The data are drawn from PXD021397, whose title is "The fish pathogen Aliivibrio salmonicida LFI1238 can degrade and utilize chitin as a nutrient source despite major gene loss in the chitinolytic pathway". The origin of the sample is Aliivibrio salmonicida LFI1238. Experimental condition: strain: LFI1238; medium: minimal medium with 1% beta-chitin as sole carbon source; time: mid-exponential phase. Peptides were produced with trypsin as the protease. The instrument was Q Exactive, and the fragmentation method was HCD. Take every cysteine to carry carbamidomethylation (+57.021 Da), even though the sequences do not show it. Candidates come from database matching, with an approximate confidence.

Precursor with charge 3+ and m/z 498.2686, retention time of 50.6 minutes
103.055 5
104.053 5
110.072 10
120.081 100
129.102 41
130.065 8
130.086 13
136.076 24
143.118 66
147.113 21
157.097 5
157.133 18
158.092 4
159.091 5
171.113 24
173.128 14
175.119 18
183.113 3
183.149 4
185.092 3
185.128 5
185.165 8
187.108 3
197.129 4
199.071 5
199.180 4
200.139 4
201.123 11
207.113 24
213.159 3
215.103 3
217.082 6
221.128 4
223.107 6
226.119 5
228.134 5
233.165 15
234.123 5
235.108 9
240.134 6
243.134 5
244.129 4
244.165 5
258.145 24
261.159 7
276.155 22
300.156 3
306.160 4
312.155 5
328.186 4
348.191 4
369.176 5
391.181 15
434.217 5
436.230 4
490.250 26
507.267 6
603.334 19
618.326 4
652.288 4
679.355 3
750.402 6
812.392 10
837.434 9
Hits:
#1 GLESLGVSFIVDEK (prob. 99%)
Modified residues: none; Formula: C67H109N15O23; Explained intensity: 73%; Bond coverage: 9 of 13; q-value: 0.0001; Source protein: Aminotransferase class-V (VSAL_I0445, B6ELR7); Position in protein: 287-300; Neutral mass: 1491.784 Da
Annotated peaks:
y1: 147.113
y2: 276.155
y3: 391.181
y4: 490.250
y5: 603.334
y6: 750.402
y7: 837.434
b2: 171.113
b3: 300.156
y1-H2O: 129.102
y1-NH3: 130.086
y2-H2O: 258.145
b4-H2O: 369.176
a2: 143.118
internal-GV: 157.097
internal-SL-CO: 173.128
internal-SL-H2O: 183.113
internal-IV-CO: 185.165
internal-VS: 187.108
internal-ES-H2O: 199.071
internal-SL: 201.123
internal-SF-CO: 207.113
internal-IV: 213.159
internal-VD: 215.103
internal-ES: 217.082
internal-GVS-H2O: 226.119
internal-FI-CO: 233.165
internal-SF: 235.108
internal-LE: 243.134
internal-GVS: 244.129
internal-FI: 261.159
internal-IVD: 328.186
internal-SFI: 348.191
immonium F: 120.081